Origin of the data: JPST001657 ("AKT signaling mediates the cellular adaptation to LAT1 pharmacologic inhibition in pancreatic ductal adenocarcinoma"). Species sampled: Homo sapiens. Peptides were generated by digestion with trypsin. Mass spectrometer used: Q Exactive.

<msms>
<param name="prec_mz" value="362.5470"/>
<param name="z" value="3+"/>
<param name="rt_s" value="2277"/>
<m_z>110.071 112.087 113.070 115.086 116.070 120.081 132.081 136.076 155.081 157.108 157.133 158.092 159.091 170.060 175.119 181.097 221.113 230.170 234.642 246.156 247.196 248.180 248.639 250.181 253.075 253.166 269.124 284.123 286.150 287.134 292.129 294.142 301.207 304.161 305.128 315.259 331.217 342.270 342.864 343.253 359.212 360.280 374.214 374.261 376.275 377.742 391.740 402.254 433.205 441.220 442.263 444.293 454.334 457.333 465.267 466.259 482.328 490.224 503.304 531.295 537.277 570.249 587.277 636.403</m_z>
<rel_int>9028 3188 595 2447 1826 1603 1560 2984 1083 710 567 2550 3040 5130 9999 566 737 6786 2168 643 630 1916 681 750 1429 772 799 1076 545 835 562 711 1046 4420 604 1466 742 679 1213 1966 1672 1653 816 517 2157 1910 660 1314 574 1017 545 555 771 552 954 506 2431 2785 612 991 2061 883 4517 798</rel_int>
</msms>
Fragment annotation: 112.087 = Imm-R-NH3; 157.108 = y1-H2O; 158.092 = y1-NH3; 175.119 = y1; 230.170 = tag ion; 250.181 = b2²⁺; 284.123 = internal PGE; 286.150 = y2-H2O; 287.134 = y2-NH3; 294.142 = y5²⁺; 304.161 = y2; 315.259 = a1; 343.253 = b1; 391.740 = b5²⁺; 433.205 = y3; 482.328 = b2-NH3; 490.224 = y4; 570.249 = y5-NH3; 587.277 = y5; 636.403 = b4-NH3
Likeliest peptide: (tmt)-LRPGEER - near certain
PTMs: a TMT 6/10/11-plex tag on the N-terminus; Elemental formula: C43[13C]4H81N14[15N]O14; Calculated mass: 1084.6192 Da; Precursor error: -0.0 ppm; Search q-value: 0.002